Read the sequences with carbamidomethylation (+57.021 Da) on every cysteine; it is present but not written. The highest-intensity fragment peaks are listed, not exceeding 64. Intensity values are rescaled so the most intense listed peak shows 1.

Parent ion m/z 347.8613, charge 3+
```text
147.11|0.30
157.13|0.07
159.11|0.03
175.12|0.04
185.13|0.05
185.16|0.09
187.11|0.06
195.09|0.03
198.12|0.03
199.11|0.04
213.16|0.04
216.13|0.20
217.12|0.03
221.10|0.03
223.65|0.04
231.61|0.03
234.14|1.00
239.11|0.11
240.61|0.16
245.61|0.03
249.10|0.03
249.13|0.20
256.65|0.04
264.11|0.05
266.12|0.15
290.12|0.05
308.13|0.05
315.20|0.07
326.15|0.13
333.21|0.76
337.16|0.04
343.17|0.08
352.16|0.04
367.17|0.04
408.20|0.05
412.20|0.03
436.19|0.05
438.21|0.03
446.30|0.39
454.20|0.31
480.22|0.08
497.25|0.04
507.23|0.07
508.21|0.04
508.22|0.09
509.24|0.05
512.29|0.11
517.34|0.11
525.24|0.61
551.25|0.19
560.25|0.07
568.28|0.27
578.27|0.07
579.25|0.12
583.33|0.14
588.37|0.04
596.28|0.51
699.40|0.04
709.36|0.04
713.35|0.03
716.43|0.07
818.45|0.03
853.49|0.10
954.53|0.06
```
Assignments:
147.11 y(1) +K
234.14 y(2) +S
333.21 y(3) +V
446.30 y(4) +I
223.65 y(4)++
517.34 y(5) +A
588.37 y(6) +A
716.43 y(7) +Q
853.49 y(8) +H
954.53 y(9) +T
326.15 b(3) +STH
454.20 b(4) +Q
525.24 b(5) +A
596.28 b(6) +A
709.36 b(7) +I
216.13 y(2)-H2O
217.12 y(2)-NH3
315.20 y(3)-H2O
699.40 y(7)-NH3
308.13 b(3)-H2O
436.19 b(4)-H2O
507.23 b(5)-H2O
508.22 b(5)-NH3
578.27 b(6)-H2O
579.25 b(6)-NH3
497.25 a(5)
568.28 a(6)
157.13 AI-CO internal
159.11 VS-CO internal
185.13 AI internal
185.16 IV-CO internal
187.11 VS internal
213.16 IV internal
221.10 TH-H2O internal
239.11 TH internal
266.12 HQ internal
337.16 HQA internal
408.20 HQAA internal
438.21 THQA internal
Suggested sequence: STHQAAIVSK (99%)
Mods: none
Calculated monoisotopic mass: 1040.5615 Da
Precursor error: +0.6 ppm
Share of listed intensity explained: 79%
Backbone bonds with an ion: 9 of 9
Protein match: Caldesmon (CALD1, Q05682)
Location: 665-674
Order taken from the database: none

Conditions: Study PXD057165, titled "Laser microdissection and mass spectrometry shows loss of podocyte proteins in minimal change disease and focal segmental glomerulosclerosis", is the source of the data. The sample was taken from Homo sapiens. Sample conditions: material: kidney glomeruli (laser-microdissected, FFPE biopsy); clinical group: membranous nephropathy. The digestion used trypsin. Instrument = Q Exactive.